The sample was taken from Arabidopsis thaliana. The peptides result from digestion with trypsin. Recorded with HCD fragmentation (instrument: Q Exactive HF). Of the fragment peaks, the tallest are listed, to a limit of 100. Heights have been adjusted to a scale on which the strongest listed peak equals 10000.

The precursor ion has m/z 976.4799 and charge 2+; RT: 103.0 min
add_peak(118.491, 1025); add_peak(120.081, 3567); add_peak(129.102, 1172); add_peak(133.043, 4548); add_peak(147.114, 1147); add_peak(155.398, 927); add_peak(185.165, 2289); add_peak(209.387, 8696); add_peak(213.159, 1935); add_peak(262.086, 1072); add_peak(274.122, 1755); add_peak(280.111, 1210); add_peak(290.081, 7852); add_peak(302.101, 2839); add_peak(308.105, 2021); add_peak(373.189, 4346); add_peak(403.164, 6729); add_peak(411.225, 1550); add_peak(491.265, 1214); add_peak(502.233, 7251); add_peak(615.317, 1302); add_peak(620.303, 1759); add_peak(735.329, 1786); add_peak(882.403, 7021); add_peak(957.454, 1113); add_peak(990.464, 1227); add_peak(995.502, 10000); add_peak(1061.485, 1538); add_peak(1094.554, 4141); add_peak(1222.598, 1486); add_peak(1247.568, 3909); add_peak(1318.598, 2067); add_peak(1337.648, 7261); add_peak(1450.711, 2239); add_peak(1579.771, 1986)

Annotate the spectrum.
y1 (147.114), y4 (491.265), y5 (620.303), y6 (735.329), y7 (882.403), y8 (995.502), y9 (1094.554), y10 (1222.598), y11 (1337.648), y12 (1450.711), y13 (1579.771), b2 (213.159), b3 (373.189), b4 (502.233), b5 (615.317), b8 (957.454), y1-H2O (129.102), a2 (185.165), internal C(+57.02)E-CO (262.086), internal LC(+57.02) (274.122), internal C(+57.02)E (290.081), internal LC(+57.02)E (403.164), immonium F (120.081), immonium C(cam) (133.043)

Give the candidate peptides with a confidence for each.
VLC(+57.02)EIDQVLFDEC(+57.02)LAK
Posterior probability: 99%

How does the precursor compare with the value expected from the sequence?
We calculate m/z 976.4788, so the error is +1.1 ppm.